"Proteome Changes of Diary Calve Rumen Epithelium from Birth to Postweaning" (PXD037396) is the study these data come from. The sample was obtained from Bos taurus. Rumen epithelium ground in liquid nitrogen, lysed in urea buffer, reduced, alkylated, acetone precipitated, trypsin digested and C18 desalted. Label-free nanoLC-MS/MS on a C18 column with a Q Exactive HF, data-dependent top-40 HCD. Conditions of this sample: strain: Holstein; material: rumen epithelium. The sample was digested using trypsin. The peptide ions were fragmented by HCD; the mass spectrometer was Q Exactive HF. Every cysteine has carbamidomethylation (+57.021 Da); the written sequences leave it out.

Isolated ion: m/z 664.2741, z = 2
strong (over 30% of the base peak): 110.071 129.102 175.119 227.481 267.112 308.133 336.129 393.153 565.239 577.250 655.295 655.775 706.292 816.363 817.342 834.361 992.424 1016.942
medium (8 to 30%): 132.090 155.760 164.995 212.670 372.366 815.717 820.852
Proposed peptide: [Gln->pyro-Glu]-QSHGTQEGCANR
Est. probability: 99%
Precursor mass error: -2.6 ppm
Explained intensity: 57%
Stretches of unproven order: Q1-S2, G8-N11
Fragment annotation:
110.07  imm. H
175.12  y1
308.13  a3
336.13  b3
393.15  b4
565.24  y10++
577.25  y5
655.78  precursor-NH3++
706.29  y6
834.36  y7
992.42  y9